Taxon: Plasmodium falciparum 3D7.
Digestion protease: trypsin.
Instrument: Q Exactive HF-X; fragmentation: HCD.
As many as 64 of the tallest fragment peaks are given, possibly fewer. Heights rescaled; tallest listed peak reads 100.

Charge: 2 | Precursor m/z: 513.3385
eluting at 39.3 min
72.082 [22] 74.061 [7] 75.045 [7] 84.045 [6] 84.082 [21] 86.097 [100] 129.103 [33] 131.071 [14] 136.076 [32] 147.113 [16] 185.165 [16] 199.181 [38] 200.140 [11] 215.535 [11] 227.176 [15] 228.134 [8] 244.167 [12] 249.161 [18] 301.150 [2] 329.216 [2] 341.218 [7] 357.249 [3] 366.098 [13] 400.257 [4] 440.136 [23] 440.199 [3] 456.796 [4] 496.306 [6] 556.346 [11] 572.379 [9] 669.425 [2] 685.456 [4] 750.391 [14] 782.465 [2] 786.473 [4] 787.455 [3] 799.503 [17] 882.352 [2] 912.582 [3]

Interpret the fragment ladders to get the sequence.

Given a precursor m/z of 513.3385 and a charge of 2+, the neutral mass equals 1024.662 Da.

y series read C-terminus first; origin at water plus a proton (19.018):
y1 147.113: +128.095 = K
y2 244.167: +97.054 = P
y3 357.249: +113.082 = L/I
y5 572.379: +215.130 = perhaps K + S (order unknown)
y6 685.456: +113.077 = L/I
y7 799.503: +114.047 = N
y8 912.582: +113.079 = L/I
Beyond the last y ion, up to the whole peptide (MH+): 113.09 = L/I

The b series is read from the N-terminus and starts from a proton (1.007):
b2 227.176: +226.169 = maybe L/I + L/I
b3 341.218: +114.042 = N
b ion 669.425: +328.207 = a gap that this step does not resolve
From the final b ion to the full peptide (MH+, water subtracted): 338.23 = a gap that this step does not resolve

From these steps alone: LLNL[215.130 Da]LPK. I and L are not distinguished.

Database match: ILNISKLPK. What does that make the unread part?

- SK: calculated 215.127, observed 215.130
Calculated mass 1024.664 Da; observed 1024.662 Da.

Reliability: high, 99%
Fragment ions: 147.113 (y1+); 244.167 (y2+); 357.249 (y3+); 572.379 (y5+); 685.456 (y6+); 799.503 (y7+); 400.257 (y7++); 912.582 (y8+); 456.796 (y8++); 227.176 (b2+); 341.218 (b3+); 669.425 (b6+); 129.103 (y1-H2O+); 782.465 (y7-NH3+); 199.181 (a2+); 200.140 (int. LN-CO); 228.134 (int. LN); 329.216 (int. ISK); 84.082 (imm. K-NH3); 86.097 (imm. L/I)